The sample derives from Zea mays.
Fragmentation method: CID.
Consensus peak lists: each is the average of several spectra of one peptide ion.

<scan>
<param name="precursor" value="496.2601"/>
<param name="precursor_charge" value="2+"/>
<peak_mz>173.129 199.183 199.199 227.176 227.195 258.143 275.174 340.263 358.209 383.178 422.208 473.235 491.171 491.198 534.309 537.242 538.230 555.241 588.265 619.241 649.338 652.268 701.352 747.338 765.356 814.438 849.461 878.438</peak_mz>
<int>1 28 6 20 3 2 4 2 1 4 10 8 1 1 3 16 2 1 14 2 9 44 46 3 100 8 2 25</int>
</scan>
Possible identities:
1. LLLDDM[Oxidation]QK (prob. 99%)
Formula: C42H74N10O15S
Matched intensity: 91%
Order not shown by the fragments: Q7-K8
Peak assignments:
199.183,a2
227.176,b2
258.143,y2-NH3
275.174,y2
340.263,b3
358.209,y3-CH4SO
383.178,y6++
422.208,y3
473.235,y4-CH4SO
537.242,y4
588.265,y5-CH4SO
652.268,y5
701.352,y6-CH4SO
747.338,y6-H2O
765.356,y6
814.438,y7-CH4SO
878.438,y7